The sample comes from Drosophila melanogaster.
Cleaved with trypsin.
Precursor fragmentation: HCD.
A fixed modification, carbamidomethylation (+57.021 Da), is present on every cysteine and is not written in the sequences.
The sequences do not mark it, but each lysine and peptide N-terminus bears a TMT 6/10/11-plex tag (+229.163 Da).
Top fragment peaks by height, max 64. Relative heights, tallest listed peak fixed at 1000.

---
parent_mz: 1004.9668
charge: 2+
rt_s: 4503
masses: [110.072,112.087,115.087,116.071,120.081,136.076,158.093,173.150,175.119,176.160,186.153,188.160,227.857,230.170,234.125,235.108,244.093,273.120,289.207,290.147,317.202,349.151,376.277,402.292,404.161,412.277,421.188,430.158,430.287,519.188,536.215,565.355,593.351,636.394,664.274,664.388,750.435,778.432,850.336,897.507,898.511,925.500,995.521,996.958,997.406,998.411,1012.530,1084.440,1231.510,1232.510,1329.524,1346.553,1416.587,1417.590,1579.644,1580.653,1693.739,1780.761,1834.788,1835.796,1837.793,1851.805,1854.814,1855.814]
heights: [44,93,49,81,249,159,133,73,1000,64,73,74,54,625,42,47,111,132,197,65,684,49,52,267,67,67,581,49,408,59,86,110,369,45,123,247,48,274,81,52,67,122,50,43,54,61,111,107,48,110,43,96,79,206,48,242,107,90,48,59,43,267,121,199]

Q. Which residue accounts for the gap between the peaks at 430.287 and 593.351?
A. Measured gap 163.064 versus residue mass 163.063: a match to tyrosine (Y).

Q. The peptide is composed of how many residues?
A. The peptide is 15 residues long.

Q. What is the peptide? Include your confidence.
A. SIYANFSFGEQDMDR, very high, 99%

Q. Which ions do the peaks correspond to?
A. 175.119 (y1); 290.147 (y2); 421.188 (y3); 536.215 (y4); 664.274 (y5); 850.336 (y7); 997.406 (y8); 1084.440 (y9); 1231.510 (y10); 1416.587 (y12); 1579.644 (y13); 317.202 (b1); 430.287 (b2); 593.351 (b3); 664.388 (b4); 778.432 (b5); 925.500 (b6); 1012.530 (b7); 158.093 (y1-NH3); 273.120 (y2-NH3); 404.161 (y3-NH3); 519.188 (y4-NH3); 412.277 (b2-H2O); 289.207 (a1); 402.292 (a2); 565.355 (a3); 636.394 (a4); 750.435 (a5); 897.507 (a6); 235.108 (int. YA); 244.093 (int. QD); 349.151 (int. YAN); 430.158 (int. GEQD); 112.087 (Imm-R-NH3); 120.081 (Imm-F); 136.076 (Imm-Y); 230.170 (whole tag); 998.411 (y8 isotope)